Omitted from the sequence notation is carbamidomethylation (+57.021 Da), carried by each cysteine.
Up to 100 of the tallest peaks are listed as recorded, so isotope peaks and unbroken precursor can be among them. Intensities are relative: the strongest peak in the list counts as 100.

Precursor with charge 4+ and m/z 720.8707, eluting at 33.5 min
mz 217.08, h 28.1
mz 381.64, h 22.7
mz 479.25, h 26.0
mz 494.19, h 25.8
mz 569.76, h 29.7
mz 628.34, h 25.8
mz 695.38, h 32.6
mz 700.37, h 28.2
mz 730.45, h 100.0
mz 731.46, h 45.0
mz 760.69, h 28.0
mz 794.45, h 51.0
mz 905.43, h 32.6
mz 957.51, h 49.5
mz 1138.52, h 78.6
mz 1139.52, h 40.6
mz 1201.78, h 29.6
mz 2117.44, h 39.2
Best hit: QERPLAVYVVDM[Oxidation]VLLPEEM[Oxidation]FGERK
Confidence: toss-up
Precursor neutral mass: 2879.454 Da
Marked peaks: 1138.52: y9, 569.76: y9 2+, 695.38: b6, 794.45: b7, 957.51: b8, 479.25: b8 2+, 700.37: b12-H2O 2+, 1139.52: y9 M+1

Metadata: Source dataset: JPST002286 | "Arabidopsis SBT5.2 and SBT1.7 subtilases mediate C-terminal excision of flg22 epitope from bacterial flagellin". The sample was digested using trypsin. Fragmentation: HCD; instrument: Q Exactive.